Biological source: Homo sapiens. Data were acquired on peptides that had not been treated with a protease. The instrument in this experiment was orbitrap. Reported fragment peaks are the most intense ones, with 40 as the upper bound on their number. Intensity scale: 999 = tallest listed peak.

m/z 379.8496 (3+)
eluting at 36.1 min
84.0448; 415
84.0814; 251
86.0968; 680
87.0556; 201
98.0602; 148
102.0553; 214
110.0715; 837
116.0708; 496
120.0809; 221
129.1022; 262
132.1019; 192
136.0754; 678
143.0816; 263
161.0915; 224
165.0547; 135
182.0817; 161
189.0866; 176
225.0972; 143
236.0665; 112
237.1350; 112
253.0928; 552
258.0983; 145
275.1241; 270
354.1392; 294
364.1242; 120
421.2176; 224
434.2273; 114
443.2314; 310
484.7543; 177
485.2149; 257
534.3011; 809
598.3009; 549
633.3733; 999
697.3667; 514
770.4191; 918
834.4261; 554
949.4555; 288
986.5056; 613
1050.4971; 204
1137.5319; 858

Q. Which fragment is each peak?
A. 86.0968 [imm. L/I], 110.0715 [imm. H], 136.0754 [imm. Y], 161.0915 [a2], 182.0817 [y1], 189.0866 [b2], 354.1392 [TDH internal], 421.2176 [y3-CH4SO], 485.2149 [y3], 534.3011 [y4-CH4SO], 598.3009 [y4], 633.3733 [y5-CH4SO], 697.3667 [y5], 834.4261 [y6], 949.4555 [y7], 986.5056 [y8-CH4SO], 1050.4971 [y8], 1137.5319 [parent]

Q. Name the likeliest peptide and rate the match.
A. {"STDHVIRM[Oxidation]Y": "very high"}